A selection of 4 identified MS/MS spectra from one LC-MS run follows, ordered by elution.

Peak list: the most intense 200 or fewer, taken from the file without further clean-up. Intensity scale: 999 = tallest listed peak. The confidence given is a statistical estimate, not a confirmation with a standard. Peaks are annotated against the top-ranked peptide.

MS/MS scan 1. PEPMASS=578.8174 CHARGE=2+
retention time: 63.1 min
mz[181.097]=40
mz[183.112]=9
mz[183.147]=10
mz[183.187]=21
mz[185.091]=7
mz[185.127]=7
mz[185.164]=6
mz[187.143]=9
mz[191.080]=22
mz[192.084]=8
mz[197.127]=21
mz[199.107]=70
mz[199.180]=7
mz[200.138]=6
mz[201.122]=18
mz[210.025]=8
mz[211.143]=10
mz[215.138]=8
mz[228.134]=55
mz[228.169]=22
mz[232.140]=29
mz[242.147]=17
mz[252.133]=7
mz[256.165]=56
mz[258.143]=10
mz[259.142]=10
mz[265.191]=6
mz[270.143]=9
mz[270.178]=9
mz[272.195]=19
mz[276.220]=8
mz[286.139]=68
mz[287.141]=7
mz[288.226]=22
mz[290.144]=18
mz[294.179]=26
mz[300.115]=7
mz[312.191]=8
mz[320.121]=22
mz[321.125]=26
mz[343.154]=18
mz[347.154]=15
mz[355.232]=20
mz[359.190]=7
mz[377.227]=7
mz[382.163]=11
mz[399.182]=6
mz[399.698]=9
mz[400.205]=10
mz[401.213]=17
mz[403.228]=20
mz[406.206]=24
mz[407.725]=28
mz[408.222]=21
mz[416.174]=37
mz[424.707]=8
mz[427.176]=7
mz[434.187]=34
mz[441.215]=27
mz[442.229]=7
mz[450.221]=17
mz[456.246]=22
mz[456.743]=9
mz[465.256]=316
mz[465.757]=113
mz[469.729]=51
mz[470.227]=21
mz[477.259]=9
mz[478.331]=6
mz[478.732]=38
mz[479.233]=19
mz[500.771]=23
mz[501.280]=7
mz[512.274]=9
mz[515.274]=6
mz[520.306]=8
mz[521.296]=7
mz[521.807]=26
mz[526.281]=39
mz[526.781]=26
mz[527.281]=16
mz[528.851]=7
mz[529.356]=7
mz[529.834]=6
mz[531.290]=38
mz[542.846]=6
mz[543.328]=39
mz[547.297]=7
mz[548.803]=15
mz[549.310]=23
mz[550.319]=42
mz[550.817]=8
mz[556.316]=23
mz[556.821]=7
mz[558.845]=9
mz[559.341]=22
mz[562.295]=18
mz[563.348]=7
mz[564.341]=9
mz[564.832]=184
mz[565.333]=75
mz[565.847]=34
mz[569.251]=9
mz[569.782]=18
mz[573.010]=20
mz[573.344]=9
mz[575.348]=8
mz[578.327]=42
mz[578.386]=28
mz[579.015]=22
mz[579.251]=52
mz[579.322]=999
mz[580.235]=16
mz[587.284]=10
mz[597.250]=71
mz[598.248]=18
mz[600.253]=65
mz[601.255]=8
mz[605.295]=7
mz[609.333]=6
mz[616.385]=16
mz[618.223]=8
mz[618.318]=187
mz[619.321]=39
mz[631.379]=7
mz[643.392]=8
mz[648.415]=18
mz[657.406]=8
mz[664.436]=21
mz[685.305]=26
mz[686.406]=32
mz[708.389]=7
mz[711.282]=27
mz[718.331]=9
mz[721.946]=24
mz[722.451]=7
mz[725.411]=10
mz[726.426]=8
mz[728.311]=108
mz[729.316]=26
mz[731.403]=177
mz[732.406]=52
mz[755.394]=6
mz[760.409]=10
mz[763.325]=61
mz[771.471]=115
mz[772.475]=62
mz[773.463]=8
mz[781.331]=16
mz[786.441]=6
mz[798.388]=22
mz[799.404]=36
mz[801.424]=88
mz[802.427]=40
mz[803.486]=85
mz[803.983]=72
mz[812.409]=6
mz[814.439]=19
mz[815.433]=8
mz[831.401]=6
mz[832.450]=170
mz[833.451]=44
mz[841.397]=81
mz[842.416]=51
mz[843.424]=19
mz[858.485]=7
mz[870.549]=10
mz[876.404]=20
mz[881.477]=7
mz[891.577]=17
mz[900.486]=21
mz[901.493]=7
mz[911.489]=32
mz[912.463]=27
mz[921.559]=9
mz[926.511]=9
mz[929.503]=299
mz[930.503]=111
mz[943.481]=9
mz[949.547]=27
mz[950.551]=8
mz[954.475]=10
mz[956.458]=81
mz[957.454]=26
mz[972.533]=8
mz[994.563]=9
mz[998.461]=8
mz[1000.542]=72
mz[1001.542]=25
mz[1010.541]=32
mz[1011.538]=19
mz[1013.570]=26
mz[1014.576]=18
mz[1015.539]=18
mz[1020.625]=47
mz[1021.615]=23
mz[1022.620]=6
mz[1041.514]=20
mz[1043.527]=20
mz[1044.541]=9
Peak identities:
y2 +DR	290.144
y3 +L	403.228
y4 +Q	531.290
y5 +S	618.318
y6 +L	731.403
y7 +T	832.450
y8 +P	929.503
y8^2	465.256
y9 +A	1000.542
y9^2	500.771
b2 +(carb)-LA	228.134
y7-H2O	814.439
y7-H2O^2	407.725
y8-H2O	911.489
y8-NH3	912.463
y8-H2O^2	456.246
a2	200.138
int(APT-H2O)	252.133
int(APT)	270.143
int(PTL-H2O)	294.179
int(PTL)	312.191
int(PTLSQ)	527.281
y7-H2O^2+i	408.222
y8-H2O^2+i	456.743
y8^2+i	465.757
y5+i	619.321
y6+i	732.406
y7+i	833.451
y8+i	930.503
y9+i	1001.542
Call: (carb)-LAPTLSQLDR
Probability correct: 99%
Could also be: nothing close
Formula: C49H85N15O17
Neutral mass: 1155.620 Da

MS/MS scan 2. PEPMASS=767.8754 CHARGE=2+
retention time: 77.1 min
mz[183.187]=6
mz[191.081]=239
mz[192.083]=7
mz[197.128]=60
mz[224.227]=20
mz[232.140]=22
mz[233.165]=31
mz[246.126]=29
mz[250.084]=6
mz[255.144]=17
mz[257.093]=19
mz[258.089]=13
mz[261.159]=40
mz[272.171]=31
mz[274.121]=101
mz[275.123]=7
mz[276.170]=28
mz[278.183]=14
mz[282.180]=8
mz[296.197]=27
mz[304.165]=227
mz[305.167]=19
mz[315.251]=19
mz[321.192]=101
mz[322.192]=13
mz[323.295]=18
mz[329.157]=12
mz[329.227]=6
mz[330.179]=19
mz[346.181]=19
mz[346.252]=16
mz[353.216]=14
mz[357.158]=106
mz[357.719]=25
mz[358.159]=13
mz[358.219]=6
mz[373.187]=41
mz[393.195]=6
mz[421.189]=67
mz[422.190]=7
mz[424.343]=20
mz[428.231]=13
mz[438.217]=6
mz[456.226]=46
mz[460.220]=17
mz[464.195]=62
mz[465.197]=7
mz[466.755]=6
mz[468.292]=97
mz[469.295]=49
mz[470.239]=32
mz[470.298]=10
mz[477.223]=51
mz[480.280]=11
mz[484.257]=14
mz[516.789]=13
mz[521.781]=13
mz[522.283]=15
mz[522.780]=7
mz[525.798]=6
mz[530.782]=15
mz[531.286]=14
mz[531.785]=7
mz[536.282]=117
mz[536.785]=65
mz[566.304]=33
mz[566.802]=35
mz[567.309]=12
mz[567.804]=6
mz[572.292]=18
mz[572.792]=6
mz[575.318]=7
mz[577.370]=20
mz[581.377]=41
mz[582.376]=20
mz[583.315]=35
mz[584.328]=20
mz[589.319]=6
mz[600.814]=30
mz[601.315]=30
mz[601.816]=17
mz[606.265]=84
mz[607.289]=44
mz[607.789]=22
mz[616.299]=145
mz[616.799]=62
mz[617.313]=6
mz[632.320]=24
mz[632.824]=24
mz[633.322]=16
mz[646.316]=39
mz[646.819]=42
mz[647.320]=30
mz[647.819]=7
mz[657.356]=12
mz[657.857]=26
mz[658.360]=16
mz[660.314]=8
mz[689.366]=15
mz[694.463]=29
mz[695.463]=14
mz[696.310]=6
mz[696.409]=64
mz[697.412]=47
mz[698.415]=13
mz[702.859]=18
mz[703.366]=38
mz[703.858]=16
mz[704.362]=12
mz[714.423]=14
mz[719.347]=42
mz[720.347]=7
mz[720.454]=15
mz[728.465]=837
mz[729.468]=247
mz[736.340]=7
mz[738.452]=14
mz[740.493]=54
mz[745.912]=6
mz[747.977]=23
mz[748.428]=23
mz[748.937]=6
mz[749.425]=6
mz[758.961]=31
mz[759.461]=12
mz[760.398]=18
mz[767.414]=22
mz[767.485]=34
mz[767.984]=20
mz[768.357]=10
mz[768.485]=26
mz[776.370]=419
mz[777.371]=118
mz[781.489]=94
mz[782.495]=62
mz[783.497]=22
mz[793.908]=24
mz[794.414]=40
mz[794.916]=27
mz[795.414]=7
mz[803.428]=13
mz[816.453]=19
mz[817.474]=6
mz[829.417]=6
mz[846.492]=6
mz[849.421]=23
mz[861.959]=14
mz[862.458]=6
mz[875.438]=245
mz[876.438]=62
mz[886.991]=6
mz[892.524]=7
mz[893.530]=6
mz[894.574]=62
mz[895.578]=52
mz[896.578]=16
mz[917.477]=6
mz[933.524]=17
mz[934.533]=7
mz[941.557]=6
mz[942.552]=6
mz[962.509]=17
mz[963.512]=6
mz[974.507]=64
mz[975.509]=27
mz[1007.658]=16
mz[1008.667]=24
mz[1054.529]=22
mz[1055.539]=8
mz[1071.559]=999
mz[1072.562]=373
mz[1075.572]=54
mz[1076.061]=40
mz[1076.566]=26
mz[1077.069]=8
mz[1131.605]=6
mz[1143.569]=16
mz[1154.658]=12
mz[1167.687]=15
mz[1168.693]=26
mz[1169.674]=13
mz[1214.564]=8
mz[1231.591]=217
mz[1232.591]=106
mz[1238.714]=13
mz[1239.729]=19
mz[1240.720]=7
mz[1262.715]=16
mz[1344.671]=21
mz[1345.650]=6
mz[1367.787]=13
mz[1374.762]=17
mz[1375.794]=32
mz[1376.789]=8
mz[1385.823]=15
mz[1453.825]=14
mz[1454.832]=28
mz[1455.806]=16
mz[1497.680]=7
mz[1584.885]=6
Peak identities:
y2 +GR	232.140
y3 +N	346.181
y4 +M	477.223
y5 +E	606.265
y6 +L	719.347
y7 +G	776.370
y8 +V	875.438
y9 +V	974.507
y10 +P	1071.559
y10^2	536.282
y11 +C(cam)	1231.591
y11^2	616.299
y12 +I	1344.671
b1 +(carb)-F	191.081
b2 +I	304.165
b3 +C(cam)	464.195
b5 +PV	660.314
y3-NH3	329.157
y10-NH3	1054.529
y11-NH3	1214.564
y11-H2O^2	607.289
a2	276.170
a5	632.320
int(PV)	197.128
int(IC(cam)-CO)	246.126
int(C(cam)P)	258.089
int(IC(cam))	274.121
int(PVV)	296.197
int(PVVG)	353.216
int(C(cam)PV)	357.158
int(C(cam)PVV)	456.226
int(IC(cam)PV)	470.239
b1+i	192.083
int(IC(cam))+i	275.123
b2+i	305.167
int(C(cam)PV)+i	358.159
b3+i	465.197
y10^2+i	536.785
y11-H2O^2+i	607.789
y11^2+i	616.799
a5+i	633.322
y6+i	720.347
y7+i	777.371
y8+i	876.438
y9+i	975.509
y10-NH3+i	1055.539
y10+i	1072.562
y11+i	1232.591
Call: (carb)-FIC(cam)PVVGLEMNGR
Probability correct: 99%
Could also be: nothing close
Formula: C66H107N19O19S2
Neutral mass: 1533.736 Da

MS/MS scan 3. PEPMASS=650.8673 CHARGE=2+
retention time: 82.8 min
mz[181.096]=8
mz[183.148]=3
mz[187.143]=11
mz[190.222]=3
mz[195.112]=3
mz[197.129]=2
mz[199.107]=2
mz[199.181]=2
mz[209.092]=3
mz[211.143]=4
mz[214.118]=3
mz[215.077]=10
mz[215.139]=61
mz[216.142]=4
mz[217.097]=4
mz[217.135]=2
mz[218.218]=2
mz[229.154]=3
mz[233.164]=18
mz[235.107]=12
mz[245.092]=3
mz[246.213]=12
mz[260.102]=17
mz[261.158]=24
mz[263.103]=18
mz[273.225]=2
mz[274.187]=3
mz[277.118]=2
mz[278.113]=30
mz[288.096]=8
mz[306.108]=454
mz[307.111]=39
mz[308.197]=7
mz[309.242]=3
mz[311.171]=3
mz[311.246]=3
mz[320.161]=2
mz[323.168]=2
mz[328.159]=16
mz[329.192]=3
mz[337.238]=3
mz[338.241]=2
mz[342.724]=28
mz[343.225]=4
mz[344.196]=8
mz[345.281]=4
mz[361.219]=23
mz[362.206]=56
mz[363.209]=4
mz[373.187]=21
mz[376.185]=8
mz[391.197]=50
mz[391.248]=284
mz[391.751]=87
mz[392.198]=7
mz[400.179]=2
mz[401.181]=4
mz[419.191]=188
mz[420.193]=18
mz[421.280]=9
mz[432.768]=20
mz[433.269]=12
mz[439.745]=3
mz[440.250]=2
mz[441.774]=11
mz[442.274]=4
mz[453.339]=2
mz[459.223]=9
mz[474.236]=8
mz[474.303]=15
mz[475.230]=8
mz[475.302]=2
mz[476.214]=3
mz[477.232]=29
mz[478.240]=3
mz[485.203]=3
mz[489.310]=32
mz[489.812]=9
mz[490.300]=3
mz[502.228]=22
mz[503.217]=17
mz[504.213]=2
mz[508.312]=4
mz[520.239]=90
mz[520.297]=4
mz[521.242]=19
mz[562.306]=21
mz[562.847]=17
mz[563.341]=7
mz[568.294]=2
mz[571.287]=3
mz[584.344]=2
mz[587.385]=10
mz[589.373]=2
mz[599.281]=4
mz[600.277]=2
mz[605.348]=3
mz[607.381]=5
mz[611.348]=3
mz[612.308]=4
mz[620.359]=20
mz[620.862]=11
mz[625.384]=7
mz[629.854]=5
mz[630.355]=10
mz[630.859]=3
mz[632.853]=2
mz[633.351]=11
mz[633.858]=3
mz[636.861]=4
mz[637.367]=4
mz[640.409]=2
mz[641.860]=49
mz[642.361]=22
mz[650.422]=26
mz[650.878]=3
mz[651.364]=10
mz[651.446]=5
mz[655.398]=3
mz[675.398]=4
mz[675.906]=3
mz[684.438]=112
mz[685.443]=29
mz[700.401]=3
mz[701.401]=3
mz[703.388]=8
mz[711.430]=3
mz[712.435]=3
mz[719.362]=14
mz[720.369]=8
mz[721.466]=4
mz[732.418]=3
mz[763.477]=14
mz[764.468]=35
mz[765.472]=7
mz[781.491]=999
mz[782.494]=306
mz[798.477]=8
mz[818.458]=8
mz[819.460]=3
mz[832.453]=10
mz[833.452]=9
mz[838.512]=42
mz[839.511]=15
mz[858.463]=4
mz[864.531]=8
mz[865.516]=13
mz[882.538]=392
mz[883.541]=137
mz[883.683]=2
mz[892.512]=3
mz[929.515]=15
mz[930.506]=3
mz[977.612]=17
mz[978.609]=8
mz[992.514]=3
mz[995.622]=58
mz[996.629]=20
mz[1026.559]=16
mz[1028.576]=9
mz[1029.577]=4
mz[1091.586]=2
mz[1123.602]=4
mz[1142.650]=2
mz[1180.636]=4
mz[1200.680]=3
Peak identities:
y2 +VR	274.187
y3 +S	361.219
y4 +L	474.303
y5 +L	587.385
y6 +P	684.438
y6^2	342.724
y7 +P	781.491
y7^2	391.248
y8 +T	882.538
y8^2	441.774
y9 +L	995.622
b2 +(carb)-DF	306.108
b3 +L	419.191
b4 +T	520.239
y3-NH3	344.196
y7-H2O	763.477
y7-NH3	764.468
y8-H2O	864.531
y8-NH3	865.516
y8-H2O^2	432.768
y9-H2O	977.612
y9-H2O^2	489.310
y10-H2O^2	562.847
y10-NH3^2	563.341
b2-H2O	288.096
b3-H2O	401.181
b4-H2O	502.228
b5-H2O	599.281
a2	278.113
a3	391.197
parent-H2O^2	641.860
int(TP-H2O)	181.096
int(PL-CO)	183.148
int(LT-CO)	187.143
int(PP)	195.112
int(LT-H2O)	197.129
int(TP)	199.107
int(PL)	211.143
int(LT)	215.139
int(FL-CO)	233.164
int(FL)	261.158
int(PPL)	308.197
int(FLT)	362.206
int(PPLL)	421.280
int(PPLLS)	508.312
int(PPLLSV)	607.381
int(LT)+i	216.142
b2+i	307.111
y6^2+i	343.225
int(FLT)+i	363.209
y7^2+i	391.751
a3+i	392.198
b3+i	420.193
y8-H2O^2+i	433.269
y8^2+i	442.274
y4+i	475.302
y9-H2O^2+i	489.812
b4+i	521.242
parent-H2O^2+i	642.361
y6+i	685.443
y7-NH3+i	765.472
y7+i	782.494
y8+i	883.541
y9-H2O+i	978.609
y9+i	996.629
Call: (carb)-DFLTPPLLSVR
Probability correct: 99%
Could also be: nothing close
Formula: C60H97N15O17
Neutral mass: 1299.720 Da

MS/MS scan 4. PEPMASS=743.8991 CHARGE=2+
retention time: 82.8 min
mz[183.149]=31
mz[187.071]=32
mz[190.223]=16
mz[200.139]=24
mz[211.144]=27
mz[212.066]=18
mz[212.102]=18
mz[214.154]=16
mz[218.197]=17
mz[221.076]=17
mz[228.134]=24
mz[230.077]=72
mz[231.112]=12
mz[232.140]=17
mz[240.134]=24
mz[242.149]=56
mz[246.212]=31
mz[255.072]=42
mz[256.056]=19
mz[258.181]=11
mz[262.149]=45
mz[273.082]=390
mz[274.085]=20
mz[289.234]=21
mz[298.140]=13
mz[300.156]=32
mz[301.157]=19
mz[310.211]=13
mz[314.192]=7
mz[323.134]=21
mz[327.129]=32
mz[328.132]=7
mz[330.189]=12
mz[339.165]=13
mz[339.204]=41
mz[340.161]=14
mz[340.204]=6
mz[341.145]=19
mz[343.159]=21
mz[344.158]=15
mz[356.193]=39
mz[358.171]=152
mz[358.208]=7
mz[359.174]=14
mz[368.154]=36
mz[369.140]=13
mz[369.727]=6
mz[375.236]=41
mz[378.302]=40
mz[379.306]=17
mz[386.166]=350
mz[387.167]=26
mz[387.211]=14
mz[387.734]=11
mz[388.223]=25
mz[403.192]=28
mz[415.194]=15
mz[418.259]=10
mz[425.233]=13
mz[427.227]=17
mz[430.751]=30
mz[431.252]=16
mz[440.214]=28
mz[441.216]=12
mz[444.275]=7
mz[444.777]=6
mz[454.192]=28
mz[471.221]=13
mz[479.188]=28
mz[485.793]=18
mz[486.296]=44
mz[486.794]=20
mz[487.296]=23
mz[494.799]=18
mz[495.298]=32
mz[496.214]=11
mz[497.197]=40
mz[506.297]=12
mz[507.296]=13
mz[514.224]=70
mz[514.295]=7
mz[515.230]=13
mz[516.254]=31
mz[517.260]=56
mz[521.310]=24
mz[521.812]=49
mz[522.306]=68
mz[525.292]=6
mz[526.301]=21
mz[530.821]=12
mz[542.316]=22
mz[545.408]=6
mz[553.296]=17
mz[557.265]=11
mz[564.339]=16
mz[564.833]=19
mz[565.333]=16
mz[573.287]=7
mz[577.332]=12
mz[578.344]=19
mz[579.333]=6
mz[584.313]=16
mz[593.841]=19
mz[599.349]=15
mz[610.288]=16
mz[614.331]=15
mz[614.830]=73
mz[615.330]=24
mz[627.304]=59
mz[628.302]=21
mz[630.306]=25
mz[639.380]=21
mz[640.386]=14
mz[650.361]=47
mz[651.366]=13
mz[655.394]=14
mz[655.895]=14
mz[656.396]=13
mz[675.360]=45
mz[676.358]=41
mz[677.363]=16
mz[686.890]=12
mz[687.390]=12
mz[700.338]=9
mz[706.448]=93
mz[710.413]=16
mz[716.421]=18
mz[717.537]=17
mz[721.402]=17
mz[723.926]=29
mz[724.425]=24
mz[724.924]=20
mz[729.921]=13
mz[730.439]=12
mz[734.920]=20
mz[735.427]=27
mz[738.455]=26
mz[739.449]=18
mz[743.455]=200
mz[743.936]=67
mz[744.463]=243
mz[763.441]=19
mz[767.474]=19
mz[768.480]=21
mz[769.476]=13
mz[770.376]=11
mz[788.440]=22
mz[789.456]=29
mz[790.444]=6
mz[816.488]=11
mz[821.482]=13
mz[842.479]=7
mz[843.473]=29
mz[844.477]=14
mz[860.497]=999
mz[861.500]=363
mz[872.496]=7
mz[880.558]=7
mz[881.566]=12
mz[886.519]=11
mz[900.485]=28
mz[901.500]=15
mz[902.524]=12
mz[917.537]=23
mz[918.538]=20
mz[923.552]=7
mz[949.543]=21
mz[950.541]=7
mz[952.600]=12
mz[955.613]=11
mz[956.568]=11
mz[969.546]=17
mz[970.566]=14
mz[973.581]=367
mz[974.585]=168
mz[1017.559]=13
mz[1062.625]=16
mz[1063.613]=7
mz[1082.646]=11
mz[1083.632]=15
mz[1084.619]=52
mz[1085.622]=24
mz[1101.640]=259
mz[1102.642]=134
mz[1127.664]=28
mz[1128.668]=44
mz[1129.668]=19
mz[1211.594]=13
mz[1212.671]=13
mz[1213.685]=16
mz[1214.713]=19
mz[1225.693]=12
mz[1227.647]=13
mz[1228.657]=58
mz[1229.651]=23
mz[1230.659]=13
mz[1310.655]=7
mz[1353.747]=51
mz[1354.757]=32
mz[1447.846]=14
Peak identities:
y2 +SR	262.149
y3 +L	375.236
y4 +F	522.306
y5 +Q	650.361
y6 +L	763.441
y7 +P	860.497
y7^2	430.751
y8 +L	973.581
y9 +Q	1101.640
y10 +L	1214.713
b2 +(carb)-DN	273.082
b3 +L	386.166
b4 +Q	514.224
b5 +L	627.304
y3-NH3	358.208
y7-H2O	842.479
y7-NH3	843.473
y9-H2O	1083.632
y9-NH3	1084.619
y9-H2O^2	542.316
y10-NH3^2	599.349
b2-H2O	255.072
b2-NH3	256.056
b3-H2O	368.154
b3-NH3	369.140
b4-H2O	496.214
b4-NH3	497.197
b5-NH3	610.288
a3	358.171
int(LP-CO)	183.149
int(NL-CO)	200.139
int(LP)	211.144
int(LQ-CO)	214.154
int(NL)	228.134
int(LQ)	242.149
int(QLP)	339.204
int(NLQ)	356.193
b2+i	274.085
int(QLP)+i	340.204
a3+i	359.174
b3+i	387.167
y7^2+i	431.252
b4+i	515.230
b5+i	628.302
y5+i	651.366
y7-NH3+i	844.477
y7+i	861.500
y8+i	974.585
y9-NH3+i	1085.622
y9+i	1102.642
Call: (carb)-DNLQLPLQFLSR
Probability correct: 99%
Could also be: nothing close
Formula: C66H107N19O20
Neutral mass: 1485.784 Da

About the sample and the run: Sampled organism(s): Homo sapiens. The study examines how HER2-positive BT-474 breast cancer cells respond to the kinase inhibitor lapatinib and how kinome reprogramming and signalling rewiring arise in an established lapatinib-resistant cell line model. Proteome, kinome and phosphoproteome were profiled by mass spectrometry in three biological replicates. Proteins were cut into peptides with trypsin. The data were collected using HCD fragmentation.